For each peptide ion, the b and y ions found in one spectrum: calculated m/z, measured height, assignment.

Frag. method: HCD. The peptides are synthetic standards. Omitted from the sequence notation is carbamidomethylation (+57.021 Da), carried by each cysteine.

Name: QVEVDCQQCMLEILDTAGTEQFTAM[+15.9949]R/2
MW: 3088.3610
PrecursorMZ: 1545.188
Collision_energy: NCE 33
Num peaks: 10
175.119 100 y1
228.134 29 b2
357.177 36 b3
494.239 26 y4
1056.478 28 y9
1127.515 32 y10
1228.563 41 y11
1343.590 38 y12
1456.674 47 y13
1569.758 33 y14

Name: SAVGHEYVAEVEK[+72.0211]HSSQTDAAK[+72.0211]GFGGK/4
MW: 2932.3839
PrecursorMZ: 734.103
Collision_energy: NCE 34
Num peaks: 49
131.081 11 y3²⁺
147.113 14 y1
159.076 11 b2
204.134 13 y2
258.145 7 b3
261.156 34 y3
315.166 4 b4
333.184 10 y6²⁺
368.703 11 y7²⁺
372.669 2 b7²⁺
404.222 5 y8²⁺
408.224 16 y4
422.203 4 b8²⁺
452.225 13 b5
457.722 4 b9²⁺
465.246 100 y5
522.243 5 b10²⁺
581.268 26 b6
665.362 68 y6
731.850 5 y14²⁺
736.399 52 y7
744.331 45 b7
804.886 5 b14²⁺
807.436 44 y8
831.908 5 y15²⁺
843.400 45 b8
848.402 10 b15²⁺
891.918 7 b16²⁺
896.429 13 y16²⁺
914.437 31 b9
922.463 31 y9
945.963 7 y17²⁺
955.948 9 b17²⁺
1006.471 3 b18²⁺
1010.485 4 y18²⁺
1023.511 20 y10
1043.479 29 b10
1046.003 5 y19²⁺
1063.985 23 b19²⁺
1099.503 13 b20²⁺
1135.022 11 b21²⁺
1142.548 12 b11
1151.569 3 y11
1238.601 6 y12
1271.590 10 b12
1325.633 8 y13
1462.692 4 y14
1471.706 6 b13
1608.765 3 b14

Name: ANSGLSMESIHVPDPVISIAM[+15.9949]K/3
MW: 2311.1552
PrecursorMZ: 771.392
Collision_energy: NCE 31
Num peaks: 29
147.113 100 y1
186.087 53 b2
273.119 8 b3
294.148 6 y2
330.141 14 b4
365.185 15 y3
437.757 3 y8²⁺
443.225 9 b5
478.269 2 y4
495.270 2 y9²⁺
543.797 3 y10²⁺
565.301 11 y5
593.331 1 y11²⁺
718.403 1 y13²⁺
719.835 1 b14²⁺
817.896 3 b16²⁺
874.507 8 y8
891.960 3 y16²⁺
935.476 15 y17²⁺
989.534 4 y9
990.456 1 b10
992.018 6 y18²⁺
1020.529 9 y19²⁺
1064.045 6 y20²⁺
1086.586 44 y10
1127.515 1 b11
1185.655 10 y11
1226.583 1 b12
1322.714 3 y12

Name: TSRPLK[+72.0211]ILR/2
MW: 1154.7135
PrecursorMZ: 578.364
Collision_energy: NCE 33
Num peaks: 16
175.119 50 y1
189.087 8 b2
288.203 5 y2
345.188 28 b3
378.224 24 b6²⁺
401.287 5 y3
406.274 16 y6²⁺
434.766 5 b7²⁺
484.324 5 y7²⁺
527.840 4 y8²⁺
555.325 3 b5
601.403 9 y4
755.441 16 b6
811.540 100 y6
868.525 22 b7
981.609 23 b8

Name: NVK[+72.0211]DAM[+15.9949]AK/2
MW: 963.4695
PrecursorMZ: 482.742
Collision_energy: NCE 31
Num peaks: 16
147.113 16 y1
214.119 32 b2
218.150 8 y2
265.134 1 b4²⁺
365.185 8 y3
376.186 15 y6²⁺
409.689 3 b7²⁺
414.235 11 b3
425.721 23 y7²⁺
436.222 31 y4
551.249 67 y5
600.299 1 b5
747.334 2 b6
751.365 100 y6
818.371 1 b7
850.434 4 y7

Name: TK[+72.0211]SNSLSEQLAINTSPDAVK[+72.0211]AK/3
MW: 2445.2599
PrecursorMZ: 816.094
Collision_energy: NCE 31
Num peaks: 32
147.113 66 y1
218.150 32 y2
295.643 9 b5²⁺
302.171 82 b2
389.203 75 b3
395.701 20 b7²⁺
400.729 17 y7²⁺
418.266 69 y3
444.245 26 y8²⁺
460.222 36 b8²⁺
517.334 9 y4
524.251 26 b9²⁺
580.793 29 b10²⁺
588.372 25 y5
590.278 72 b5
616.312 25 b11²⁺
703.362 98 b6
790.394 54 b7
800.451 100 y7
872.442 6 b16²⁺
887.483 67 y8
919.437 11 b8
965.474 8 b18²⁺
988.531 49 y9
1047.495 62 b9
1102.574 81 y10
1115.066 3 b20²⁺
1215.658 24 y11
1231.616 11 b11
1286.695 24 y12
1344.701 8 b12
1399.779 5 y13

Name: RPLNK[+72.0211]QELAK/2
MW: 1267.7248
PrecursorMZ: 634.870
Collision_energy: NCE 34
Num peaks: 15
147.113 81 y1
218.150 43 y2
254.161 8 b2
331.234 16 y3
341.206 12 b5²⁺
367.245 10 b3
405.235 17 b6²⁺
469.756 36 b7²⁺
481.288 12 b4
681.404 22 b5
809.463 23 b6
938.505 100 b7
1051.589 31 b8
1112.631 8 y9
1122.627 39 b9

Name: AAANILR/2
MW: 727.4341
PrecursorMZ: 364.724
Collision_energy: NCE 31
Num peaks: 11
143.081 37 b2
175.119 16 y1
214.119 2 b3
258.169 2 y4²⁺
288.203 13 y2
328.162 3 b4
401.287 14 y3
441.246 2 b5
515.330 52 y4
554.330 1 b6
586.367 100 y5

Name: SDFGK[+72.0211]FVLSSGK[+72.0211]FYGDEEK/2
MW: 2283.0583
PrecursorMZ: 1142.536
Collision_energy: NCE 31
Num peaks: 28
147.113 6 y1
203.066 3 b2
276.155 13 y2
350.135 16 b3
407.156 14 b4
577.246 66 y5
607.272 52 b5
740.310 47 y6
754.341 40 b6
839.404 3 y14²⁺
853.409 31 b7
854.417 11 b14²⁺
887.378 52 y7
940.441 2 b16²⁺
966.493 8 b8
1041.507 1 y17²⁺
1053.525 2 b9
1087.494 9 y8
1140.557 1 b10
1144.516 39 y9
1197.579 1 b11
1231.548 48 y10
1318.580 100 y11
1397.695 3 b12
1431.664 86 y12
1530.732 38 y13
1677.801 40 y14
1934.938 4 y16

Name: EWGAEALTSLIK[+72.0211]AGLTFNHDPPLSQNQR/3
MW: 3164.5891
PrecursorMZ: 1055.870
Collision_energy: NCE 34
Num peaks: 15
175.119 15 y1
316.129 3 b2
573.230 5 b5
632.311 6 y5
644.267 5 b6
745.395 4 y6
842.448 4 y7
862.429 4 y15²⁺
897.948 5 y16²⁺
939.501 100 y8
998.006 5 y17²⁺
1054.528 9 y9
1054.548 9 y18²⁺
1205.130 7 y21²⁺
1723.851 7 y15

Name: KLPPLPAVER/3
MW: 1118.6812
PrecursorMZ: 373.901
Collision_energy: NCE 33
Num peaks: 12
175.119 100 y1
242.186 6 b2
286.164 5 y5²⁺
304.162 3 y2
339.239 14 b3
403.230 24 y3
436.292 6 b4
474.267 30 y4
549.376 4 b5
571.320 43 y5
684.404 1 y6
781.457 1 y7

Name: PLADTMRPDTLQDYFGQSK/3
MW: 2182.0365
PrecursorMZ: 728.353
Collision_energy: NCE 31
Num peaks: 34
147.113 32 y1
211.144 64 b2
234.145 33 y2
282.181 15 b3
362.203 8 y3
365.182 4 y6²⁺
393.202 3 b7²⁺
397.208 20 b4
419.225 32 y4
486.725 1 y8²⁺
498.256 1 b5
543.267 4 y9²⁺
549.766 3 b10²⁺
566.293 13 y5
606.308 4 b11²⁺
670.337 2 b12²⁺
727.851 12 b13²⁺
777.881 5 y13²⁺
785.397 2 b7
843.401 4 y14²⁺
844.384 12 y7
882.450 1 b8
882.917 3 b15²⁺
893.925 19 y15²⁺
951.439 23 y16²⁺
972.442 8 y8
986.957 100 y17²⁺
997.477 1 b9
1043.499 47 y18²⁺
1098.525 2 b10
1186.574 7 y10
1211.609 1 b11
1398.654 10 y12
1454.694 1 b13